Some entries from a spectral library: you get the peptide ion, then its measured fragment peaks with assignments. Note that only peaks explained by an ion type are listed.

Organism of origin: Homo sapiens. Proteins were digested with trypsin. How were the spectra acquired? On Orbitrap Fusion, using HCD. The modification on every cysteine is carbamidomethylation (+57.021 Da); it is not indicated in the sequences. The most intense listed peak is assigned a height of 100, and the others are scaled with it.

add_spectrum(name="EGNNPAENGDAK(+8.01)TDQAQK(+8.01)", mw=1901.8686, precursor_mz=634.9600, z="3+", Mz=[137.116,155.126,169.060,283.103,283.186,298.140,301.114,354.221,397.144,398.132,453.255,465.252,482.282,539.283,652.307,698.355,736.351,744.869,834.466,905.498,1077.549], intensity=[51,27,38,45,19,25,22,14,26,18,44,13,38,22,35,100,45,32,30,40,34], ion=["y1-H2O","y1","b2-H2O","b3-H2O","y2","int. PAE","b3","y3","b4-H2O","b4-NH3","y8++","y4-NH3","y4","y10++","y12-NH3++","y6","y14-NH3++","y14++","y7","y8","y10"])
Confidence in the match: 0.99